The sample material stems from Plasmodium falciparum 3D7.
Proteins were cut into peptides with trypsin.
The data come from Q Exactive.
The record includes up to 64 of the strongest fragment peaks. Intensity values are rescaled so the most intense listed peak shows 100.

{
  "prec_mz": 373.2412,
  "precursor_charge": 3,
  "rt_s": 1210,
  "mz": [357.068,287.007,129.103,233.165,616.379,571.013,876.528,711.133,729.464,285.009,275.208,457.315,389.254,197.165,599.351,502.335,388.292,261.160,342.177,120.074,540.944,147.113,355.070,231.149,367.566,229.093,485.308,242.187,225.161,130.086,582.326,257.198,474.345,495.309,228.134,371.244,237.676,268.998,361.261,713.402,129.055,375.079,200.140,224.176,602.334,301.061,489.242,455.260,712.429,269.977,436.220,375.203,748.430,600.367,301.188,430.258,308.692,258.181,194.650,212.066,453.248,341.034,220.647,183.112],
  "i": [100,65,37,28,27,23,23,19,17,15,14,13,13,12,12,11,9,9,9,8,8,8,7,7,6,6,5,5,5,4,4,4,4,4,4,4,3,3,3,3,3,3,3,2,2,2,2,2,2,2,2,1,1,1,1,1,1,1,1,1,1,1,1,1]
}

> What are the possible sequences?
{"KIFINNIKK": 0.99}

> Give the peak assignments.
y1 at 147.113 | y2 at 275.208 | y3 at 388.292 | y3(2+) at 194.650 | y6 at 729.464 | y7 at 876.528 | y8(2+) at 495.309 | b2 at 242.187 | b3 at 389.254 | b4 at 502.335 | b5 at 616.379 | b5(2+) at 308.692 | y1-H2O at 129.103 | y1-NH3 at 130.086 | y2-H2O at 257.198 | y2-NH3 at 258.181 | y6-NH3 at 712.429 | y7-NH3(2+) at 430.258 | b2-H2O at 224.176 | b2-NH3 at 225.161 | b3-H2O at 371.244 | b4-NH3 at 485.308 | b5-NH3 at 599.351 | b6-NH3 at 713.402 | a3 at 361.261 | a4 at 474.345 | precursor-NH3(3+) at 367.566 | int INN at 342.177 | int FIN at 375.203 | int INNI at 455.260 | int FINN at 489.242